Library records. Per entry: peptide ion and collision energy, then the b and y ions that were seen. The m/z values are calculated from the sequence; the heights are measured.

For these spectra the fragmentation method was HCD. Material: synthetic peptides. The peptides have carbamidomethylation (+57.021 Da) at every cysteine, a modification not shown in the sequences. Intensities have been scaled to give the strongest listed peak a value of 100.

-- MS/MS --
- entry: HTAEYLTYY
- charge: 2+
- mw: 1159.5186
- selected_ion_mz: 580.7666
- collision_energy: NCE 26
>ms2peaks
[182.081 71] y1,
[239.114 6] b2,
[310.151 2] b3,
[345.145 95] y2,
[358.174 5] b6++,
[408.698 17] b7++,
[439.194 12] b4,
[446.192 9] y3,
[602.257 33] b5,
[715.341 53] b6,
[816.389 100] b7,
[979.452 38] b8

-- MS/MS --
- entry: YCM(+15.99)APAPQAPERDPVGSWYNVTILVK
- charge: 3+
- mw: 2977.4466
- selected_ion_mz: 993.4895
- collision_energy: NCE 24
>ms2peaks
[246.181 2] y2,
[324.101 31] b2,
[359.265 3] y3,
[471.137 19] b3,
[542.174 31] b4,
[639.227 2] b5,
[710.264 12] b6,
[738.417 5] y13++,
[752.321 5] b13++,
[786.508 2] y7,
[850.382 7] b15++,
[873.981 2] y15++,
[878.893 2] b16++,
[935.375 3] b8,
[949.572 4] y8,
[987.028 23] y17++,
[1006.412 10] b9,
[1015.448 2] b18++,
[1022.547 12] y18++,
[1135.102 47] y20++,
[1170.621 9] y21++,
[1219.147 100] y22++,
[1254.666 26] y23++,
[1279.704 9] y11,
[1310.602 2] b23++,
[1328.184 21] y24++,
[1475.826 3] y13

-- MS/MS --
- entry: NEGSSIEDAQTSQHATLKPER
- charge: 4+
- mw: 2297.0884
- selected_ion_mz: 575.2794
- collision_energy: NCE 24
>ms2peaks
[244.093 36] b2,
[301.114 2] b3,
[388.146 3] b4,
[423.230 3] y11+++,
[476.272 3] y8++,
[489.595 4] y13+++,
[527.938 6] y14+++,
[570.952 17] y15+++,
[583.817 10] y10++,
[588.262 3] b6,
[608.646 18] y16+++,
[634.341 26] y11++,
[637.657 22] y17+++,
[666.668 11] y18+++,
[685.675 100] y19+++,
[698.371 17] y12++,
[728.689 6] y20+++,
[733.889 11] y13++,
[791.403 20] y14++,
[814.478 2] y7,
[832.332 6] b8,
[855.924 35] y15++,
[955.982 3] y17++

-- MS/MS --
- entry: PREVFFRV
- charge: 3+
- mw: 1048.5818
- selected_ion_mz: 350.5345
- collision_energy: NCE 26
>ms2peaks
[192.106 18] b3++,
[211.132 1] y3++,
[241.640 8] b4++,
[254.161 19] b2,
[274.187 11] y2,
[284.666 6] y4++,
[383.204 51] b3,
[421.256 100] y3,
[466.759 1] b7++,
[476.772 16] y7++,
[482.272 58] b4,
[568.324 72] y4,
[629.341 5] b5,
[667.393 3] y5,
[796.435 1] y6

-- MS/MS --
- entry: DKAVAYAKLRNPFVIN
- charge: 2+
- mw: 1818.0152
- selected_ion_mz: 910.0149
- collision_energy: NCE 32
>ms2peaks
[133.061 18] y1,
[244.129 42] b2,
[246.145 17] y2,
[315.166 65] b3,
[414.235 50] b4,
[485.272 29] b5,
[586.351 3] y10++,
[589.334 11] y5,
[615.851 15] b11++,
[648.335 24] b6,
[664.378 7] b12++,
[703.401 6] y12++,
[719.372 26] b7,
[737.912 49] b13++,
[752.935 4] y13++,
[787.446 100] b14++,
[788.454 4] y14++,
[843.988 54] b15++,
[847.467 8] b8,
[852.501 8] y15++,
[859.478 22] y7,
[960.551 8] b9,
[972.562 31] y8,
[1100.657 33] y9,
[1116.652 15] b10,
[1171.695 43] y10,
[1230.695 14] b11,
[1334.758 33] y11,
[1405.795 37] y12,
[1504.863 6] y13

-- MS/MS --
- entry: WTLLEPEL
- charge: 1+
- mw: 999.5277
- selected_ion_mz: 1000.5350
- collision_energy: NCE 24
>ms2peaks
[261.145 4] y2,
[288.134 3] b2,
[358.197 65] y3,
[401.218 8] b3,
[487.240 18] y4,
[514.302 14] b4,
[600.324 6] y5,
[643.345 100] b5,
[713.408 6] y6,
[740.398 4] b6,
[869.440 6] b7

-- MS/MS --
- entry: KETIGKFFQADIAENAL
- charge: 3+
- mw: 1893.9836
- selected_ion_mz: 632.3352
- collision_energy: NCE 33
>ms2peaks
[132.102 61] y1,
[203.139 34] y2,
[258.145 15] b2,
[317.182 4] y3,
[359.193 9] b3,
[472.277 17] b4,
[529.298 5] b5,
[540.298 4] b9++,
[575.816 16] b10++,
[633.330 100] b11++,
[657.393 7] b6,
[689.872 34] b12++,
[725.390 29] b13++,
[745.373 2] y7,
[789.912 19] b14++,
[804.461 4] b7,
[846.933 9] b15++,
[882.452 5] b16++,
[951.530 4] b8,
[1079.588 3] b9,
[1150.625 4] b10,
[1265.652 4] b11,
[1378.737 1] b12

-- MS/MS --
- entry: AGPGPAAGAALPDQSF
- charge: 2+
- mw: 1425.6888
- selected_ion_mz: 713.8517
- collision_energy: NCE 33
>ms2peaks
[129.066 3] b2,
[166.086 94] y1,
[226.119 9] b3,
[253.118 77] y2,
[283.140 19] b4,
[380.193 27] b5,
[381.177 14] y3,
[451.230 45] b6,
[496.204 3] y4,
[522.267 49] b7,
[579.289 15] b8,
[593.257 100] y5,
[650.326 29] b9,
[721.363 53] b10,
[834.447 86] b11,
[1046.526 8] b13,
[1047.510 2] y11,
[1174.585 5] b14

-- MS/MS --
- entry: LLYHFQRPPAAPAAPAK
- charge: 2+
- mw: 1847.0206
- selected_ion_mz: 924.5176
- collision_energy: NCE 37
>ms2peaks
[147.113 47] y1,
[218.150 42] y2,
[227.175 16] b2,
[315.203 100] y3,
[386.240 26] y4,
[527.298 11] b4,
[528.293 8] b8++,
[554.330 22] y6,
[647.856 23] b11++,
[674.366 15] b5,
[731.901 9] b13++,
[767.420 6] b14++,
[890.509 14] y10,
[958.526 29] b7,
[1046.611 9] y11,
[1174.669 12] y12,
[1223.668 7] b10,
[1294.705 27] b11,
[1321.738 23] y13,
[1462.795 15] b13,
[1533.833 17] b14

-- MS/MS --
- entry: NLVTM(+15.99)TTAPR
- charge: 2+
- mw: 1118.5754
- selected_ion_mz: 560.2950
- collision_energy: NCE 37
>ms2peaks
[175.119 12] y1,
[228.134 100] b2,
[272.172 35] y2,
[327.203 46] b3,
[343.209 21] y3,
[346.673 2] y6++,
[397.197 6] y7++,
[428.250 4] b4,
[444.257 31] y4,
[545.304 58] y5,
[692.340 23] y6,
[793.387 81] y7,
[892.456 50] y8

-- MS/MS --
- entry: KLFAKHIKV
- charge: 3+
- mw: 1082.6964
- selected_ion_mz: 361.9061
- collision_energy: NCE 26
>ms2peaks
[118.086 30] y1,
[242.186 28] b2,
[246.181 47] y2,
[248.666 62] y4++,
[312.713 4] y5++,
[348.232 13] y6++,
[359.265 28] y3,
[363.227 26] b6++,
[389.255 9] b3,
[419.769 36] b7++,
[421.766 91] y7++,
[460.292 23] b4,
[478.308 100] y8++,
[483.816 11] b8++,
[496.324 49] y4,
[588.387 13] b5,
[624.419 19] y5,
[695.456 53] y6,
[725.446 17] b6,
[838.530 13] b7,
[842.525 21] y7

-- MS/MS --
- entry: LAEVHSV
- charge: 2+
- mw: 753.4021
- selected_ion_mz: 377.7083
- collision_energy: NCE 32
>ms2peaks
[118.086 25] y1,
[185.128 34] b2,
[205.118 10] y2,
[342.177 100] y3,
[441.246 21] y4,
[570.288 27] y5,
[641.325 59] y6

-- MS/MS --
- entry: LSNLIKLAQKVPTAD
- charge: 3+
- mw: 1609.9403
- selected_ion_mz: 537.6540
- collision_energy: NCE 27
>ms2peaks
[134.045 18] y1,
[201.123 33] b2,
[205.082 11] y2,
[306.130 1] y3,
[315.166 16] b3,
[403.182 44] y4,
[428.250 11] b4,
[502.251 4] y5,
[535.814 11] y10++,
[541.334 4] b5,
[592.356 31] y11++,
[604.890 5] b11++,
[630.346 6] y6,
[648.898 19] y12++,
[669.429 4] b6,
[703.940 4] b13++,
[705.919 89] y13++,
[739.459 6] b14++,
[749.435 100] y14++,
[758.404 8] y7,
[782.513 3] b7,
[829.441 7] y8,
[853.551 1] b8,
[942.525 6] y9,
[981.609 2] b9,
[1070.620 3] y10